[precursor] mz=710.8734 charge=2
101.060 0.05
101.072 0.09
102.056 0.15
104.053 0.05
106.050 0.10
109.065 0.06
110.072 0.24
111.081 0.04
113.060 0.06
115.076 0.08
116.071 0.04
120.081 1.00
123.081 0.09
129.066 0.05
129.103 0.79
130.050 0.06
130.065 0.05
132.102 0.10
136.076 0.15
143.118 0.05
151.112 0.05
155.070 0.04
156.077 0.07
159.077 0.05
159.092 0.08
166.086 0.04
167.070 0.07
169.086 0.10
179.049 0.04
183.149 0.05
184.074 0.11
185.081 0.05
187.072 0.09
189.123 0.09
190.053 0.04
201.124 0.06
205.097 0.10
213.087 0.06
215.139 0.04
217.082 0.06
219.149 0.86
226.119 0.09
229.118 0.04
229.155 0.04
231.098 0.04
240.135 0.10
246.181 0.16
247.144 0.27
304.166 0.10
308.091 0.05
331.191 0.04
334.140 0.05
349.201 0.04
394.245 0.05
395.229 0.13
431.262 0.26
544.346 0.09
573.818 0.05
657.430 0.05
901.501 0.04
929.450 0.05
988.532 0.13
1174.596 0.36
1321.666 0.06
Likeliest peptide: VFGESDELIGQKV
Chance of being right: 0.99
Monoisotopic mass: 1419.7246 Da; Precursor mass error: +5.4 ppm; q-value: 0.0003; Taxon: Mus musculus; Residues the ladder does not order: D6-E7, G10-Q11, K12-V13
Peak labels:
101.060 0.05 unknown
101.072 0.09 imm. Q
102.056 0.15 imm. E
104.053 0.05 unknown
106.050 0.10 unknown
109.065 0.06 unknown
110.072 0.24 unknown
111.081 0.04 unknown
113.060 0.06 unknown
115.076 0.08 unknown
116.071 0.04 unknown
120.081 1.00 imm. F
123.081 0.09 unknown
129.066 0.05 unknown
129.103 0.79 unknown
130.050 0.06 unknown
130.065 0.05 unknown
132.102 0.10 unknown
136.076 0.15 unknown
143.118 0.05 unknown
151.112 0.05 unknown
155.070 0.04 unknown
156.077 0.07 unknown
159.077 0.05 internal-GE-CO
159.092 0.08 unknown
166.086 0.04 unknown
167.070 0.07 unknown
169.086 0.10 unknown
179.049 0.04 unknown
183.149 0.05 unknown
184.074 0.11 unknown
185.081 0.05 unknown
187.072 0.09 internal-GE
189.123 0.09 unknown
190.053 0.04 unknown
201.124 0.06 unknown
205.097 0.10 internal-FG
213.087 0.06 unknown
215.139 0.04 unknown
217.082 0.06 internal-ES
219.149 0.86 a2
226.119 0.09 unknown
229.118 0.04 unknown
229.155 0.04 y2-NH3
231.098 0.04 unknown
240.135 0.10 unknown
246.181 0.16 y2
247.144 0.27 b2
304.166 0.10 b3
308.091 0.05 unknown
331.191 0.04 unknown
334.140 0.05 internal-FGE
349.201 0.04 unknown
394.245 0.05 unknown
395.229 0.13 unknown
431.262 0.26 y4
544.346 0.09 y5
573.818 0.05 unknown
657.430 0.05 y6
901.501 0.04 y8
929.450 0.05 unknown
988.532 0.13 y9
1174.596 0.36 y11
1321.666 0.06 y12

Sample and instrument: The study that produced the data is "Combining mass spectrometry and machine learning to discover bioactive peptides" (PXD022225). Species sampled: Mus musculus. Sample conditions: material: brain; strain: C57BL/KS; genotype: Lepr db/+; health: lean control; time: age 15 weeks. Peptides analyzed as is, no protease digest. Precursors were fragmented using HCD.